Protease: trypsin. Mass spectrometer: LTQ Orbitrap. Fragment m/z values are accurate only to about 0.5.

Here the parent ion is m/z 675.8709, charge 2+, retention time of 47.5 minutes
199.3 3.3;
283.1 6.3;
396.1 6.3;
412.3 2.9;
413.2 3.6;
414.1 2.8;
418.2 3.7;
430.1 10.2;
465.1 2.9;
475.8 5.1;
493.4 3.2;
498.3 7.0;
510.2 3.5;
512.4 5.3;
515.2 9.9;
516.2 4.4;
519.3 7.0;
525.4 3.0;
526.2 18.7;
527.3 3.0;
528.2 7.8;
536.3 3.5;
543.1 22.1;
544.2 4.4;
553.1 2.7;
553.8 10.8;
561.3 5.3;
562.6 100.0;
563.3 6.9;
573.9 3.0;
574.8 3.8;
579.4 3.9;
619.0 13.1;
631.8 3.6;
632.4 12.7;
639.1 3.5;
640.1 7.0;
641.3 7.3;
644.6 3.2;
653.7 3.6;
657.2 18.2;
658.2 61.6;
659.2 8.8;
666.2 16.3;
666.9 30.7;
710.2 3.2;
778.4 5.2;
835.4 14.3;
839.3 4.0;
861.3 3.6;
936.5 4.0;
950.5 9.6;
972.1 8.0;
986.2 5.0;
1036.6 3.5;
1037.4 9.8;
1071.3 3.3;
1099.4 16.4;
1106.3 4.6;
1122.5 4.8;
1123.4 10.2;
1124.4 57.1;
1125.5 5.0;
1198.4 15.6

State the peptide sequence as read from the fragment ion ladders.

The precursor, m/z 675.8709 with charge state 2+, has neutral mass 1349.727 Da.

y series from the C-terminal end, starting value H2O + H+ (19.018):
y? 512.4: +493.4 = unidentified residues
y? 641.3: +128.9 = E
y? 778.4: +137.1 = H
y? 835.4: +57.0 = G
y? 950.5: +115.1 = D
y? 1037.4: +86.9 = S
y? 1124.4: +87.0 = S
From the last y ion up to MH+: 226.3 = maybe E + P, or L/I + L/I; order not shown

In the b series, reading runs from the N-terminus and begins at a proton (1.007):
b? 710.2: +709.2 = unidentified residues
b? 839.3: +129.1 = E
b? 986.2: +146.9 = F
b? 1099.4: +113.2 = L/I
b? 1198.4: +99.0 = V
How far from the last b ion to MH+ minus water? 134.3 = unidentified residues

From these steps alone: {226.3}SSDGHEFLV{134.3}. I and L are not distinguished.

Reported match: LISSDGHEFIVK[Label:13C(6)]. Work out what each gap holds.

LI accounts for the 226.3 gap (calc. 226.168).
K[Label:13C(6)] accounts for the 134.3 gap (calc. 134.115).
Its calculated mass is 1349.729 Da, and the precursor gives 1349.727.

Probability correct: 0.99
Fragment annotation: 512.4 [y(4)+], 641.3 [y(5)+ +E], 778.4 [y(6)+ +H], 835.4 [y(7)+ +G], 418.2 [y(7)++], 950.5 [y(8)+ +D], 475.8 [y(8)++], 1037.4 [y(9)+ +S], 519.3 [y(9)++], 1124.4 [y(10)+ +S], 562.6 [y(10)++], 710.2 [b(7)+], 839.3 [b(8)+ +E], 986.2 [b(9)+ +F], 1099.4 [b(10)+ +I], 1198.4 [b(11)+ +V], 553.8 [y(10)-H2O++], 498.3 [b(5)-H2O+], 666.9 [p-H2O++], 1125.5 [y(10)+ M+1]